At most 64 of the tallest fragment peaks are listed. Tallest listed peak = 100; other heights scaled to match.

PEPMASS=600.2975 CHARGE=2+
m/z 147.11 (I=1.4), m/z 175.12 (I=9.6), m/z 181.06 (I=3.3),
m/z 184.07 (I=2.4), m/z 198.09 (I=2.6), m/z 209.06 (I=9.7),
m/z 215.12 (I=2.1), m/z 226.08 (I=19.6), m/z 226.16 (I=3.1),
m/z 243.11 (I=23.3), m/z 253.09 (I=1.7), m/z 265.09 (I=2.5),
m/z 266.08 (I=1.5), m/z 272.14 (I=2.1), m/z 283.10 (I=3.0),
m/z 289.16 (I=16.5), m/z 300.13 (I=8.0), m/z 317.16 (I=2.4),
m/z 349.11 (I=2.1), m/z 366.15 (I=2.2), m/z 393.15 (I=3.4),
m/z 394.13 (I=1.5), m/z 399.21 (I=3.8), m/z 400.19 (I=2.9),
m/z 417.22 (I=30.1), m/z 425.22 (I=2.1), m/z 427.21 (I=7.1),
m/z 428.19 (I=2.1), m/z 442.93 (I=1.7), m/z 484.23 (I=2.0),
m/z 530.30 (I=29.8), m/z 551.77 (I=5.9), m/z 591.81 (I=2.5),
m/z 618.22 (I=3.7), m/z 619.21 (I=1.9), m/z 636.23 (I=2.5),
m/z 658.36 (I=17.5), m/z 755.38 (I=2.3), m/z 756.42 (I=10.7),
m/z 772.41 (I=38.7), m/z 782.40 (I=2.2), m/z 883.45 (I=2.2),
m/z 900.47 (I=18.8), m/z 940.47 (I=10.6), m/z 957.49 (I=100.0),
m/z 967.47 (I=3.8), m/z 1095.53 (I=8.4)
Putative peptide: NQGQNQIQNR [99%]
Mods: none
Molecular formula: C46H78N20O18
Precursor error: +0.1 ppm
Intensity explained: 78%
Bond coverage: 8 of 9
Stretches of unproven order: N1-Q2
What each peak is:
y1 175.12
y2 289.16
y3 417.22
y4 530.30
y5 658.36
y6 772.41
y7 900.47
y8 957.49
b2 243.11
b3 300.13
b4 428.19
y3-18 399.21
y3-17 400.19
y6-17 755.38
y8-17 940.47
b2-17 226.08
b3-17 283.10
a2 215.12
a3 272.14

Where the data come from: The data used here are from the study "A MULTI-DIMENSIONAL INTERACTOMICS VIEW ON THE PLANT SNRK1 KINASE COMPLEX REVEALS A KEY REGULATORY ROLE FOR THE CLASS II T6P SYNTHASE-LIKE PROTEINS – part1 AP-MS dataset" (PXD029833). The material is from Arabidopsis thaliana. Proteins were proteolysed with trypsin.